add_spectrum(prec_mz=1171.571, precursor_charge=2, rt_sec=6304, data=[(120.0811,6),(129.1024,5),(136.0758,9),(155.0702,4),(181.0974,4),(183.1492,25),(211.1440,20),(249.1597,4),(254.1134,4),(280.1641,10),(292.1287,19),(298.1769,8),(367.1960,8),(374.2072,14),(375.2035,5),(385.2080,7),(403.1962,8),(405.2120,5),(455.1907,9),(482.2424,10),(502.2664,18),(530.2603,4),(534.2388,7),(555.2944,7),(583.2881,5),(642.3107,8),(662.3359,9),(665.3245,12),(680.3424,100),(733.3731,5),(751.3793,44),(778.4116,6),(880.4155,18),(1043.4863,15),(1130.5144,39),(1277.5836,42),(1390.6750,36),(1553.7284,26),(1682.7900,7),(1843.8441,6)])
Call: ISSPIYQYLFSYEAPTGFMK
Probability correct: 98%
Runners-up: none
PTMs: none
Monoisotopic mass: 2341.1341 Da
Share of listed intensity explained: 91%
Bonds covered: 11 of 19
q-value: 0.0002
Protein: Carboxylic ester hydrolase (LOC409173, A0A7M7R6Q8)
Neutral mass: 2341.127 Da
Peak annotations:
680.3424,y6
751.3793,y7
1277.5836,y11
1130.5144,y10
1390.6750,y12
1553.7284,y13
183.1492,int PI-CO
211.1440,int PI
292.1287,int YQ
502.2664,int PIYQ
880.4155,y8
1043.4863,y9
374.2072,int PIY
665.3245,int PIYQY
482.2424,y4
280.1641,int SPI-H2O
136.0758,imm(Y)
662.3359,y6-H2O
455.1907,int YQY
298.1769,int SPI
367.1960,b4-H2O
403.1962,int PTGF
385.2080,b4
534.2388,int PTGFM
778.4116,int PIYQYL
120.0811,imm(F)
733.3731,y7-H2O
583.2881,y5
405.2120,int IYQ
129.1024,y1-H2O

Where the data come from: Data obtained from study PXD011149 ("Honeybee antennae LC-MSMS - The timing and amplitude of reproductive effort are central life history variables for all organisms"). Source organism: Apis mellifera. Protein digestion was performed with trypsin. Which instrument? Q Exactive.